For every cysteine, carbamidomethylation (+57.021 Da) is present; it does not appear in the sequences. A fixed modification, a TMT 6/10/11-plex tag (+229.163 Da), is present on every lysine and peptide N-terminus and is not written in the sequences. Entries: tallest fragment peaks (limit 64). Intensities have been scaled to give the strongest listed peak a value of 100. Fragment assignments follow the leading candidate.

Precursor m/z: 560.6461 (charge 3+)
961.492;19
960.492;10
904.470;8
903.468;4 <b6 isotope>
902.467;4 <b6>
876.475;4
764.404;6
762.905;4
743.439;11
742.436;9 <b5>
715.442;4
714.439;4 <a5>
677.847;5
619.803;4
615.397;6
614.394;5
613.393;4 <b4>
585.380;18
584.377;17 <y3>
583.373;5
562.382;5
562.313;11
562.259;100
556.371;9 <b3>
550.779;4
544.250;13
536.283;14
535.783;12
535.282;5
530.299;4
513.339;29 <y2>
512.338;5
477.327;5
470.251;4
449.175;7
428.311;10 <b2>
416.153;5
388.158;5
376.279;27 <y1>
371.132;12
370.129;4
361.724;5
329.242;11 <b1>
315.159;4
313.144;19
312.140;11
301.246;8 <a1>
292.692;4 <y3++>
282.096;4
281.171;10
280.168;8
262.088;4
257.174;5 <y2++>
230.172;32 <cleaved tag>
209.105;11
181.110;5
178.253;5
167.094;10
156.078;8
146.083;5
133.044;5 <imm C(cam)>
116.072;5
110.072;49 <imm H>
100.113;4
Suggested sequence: VVQGECGHAHK
Conf.: 0.99
Modifications: only the fixed ones
Molecular formula: C66[13C]8H120N20[15N]2O20S
Theoretical neutral mass: 1678.8979 Da
Bonds covered: 9 of 10
Protein: 4Fe-4S ferredoxin (Dhaf_0249, B8G0P8)
Residues: 340-350
Protein's organism: Desulfitobacterium hafniense
Neutral mass: 1678.916 Da
Order not fixed by the main ion series: G7-H8

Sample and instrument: Species: Desulfitobacterium hafniense DCB-2. Sample conditions: strain: DCB-2; material: cells; extract: OFF-Gel peptide fraction; fraction: 10. Digest: trypsin. Note that the data were acquired on Orbitrap Fusion Lumos with HCD fragmentation.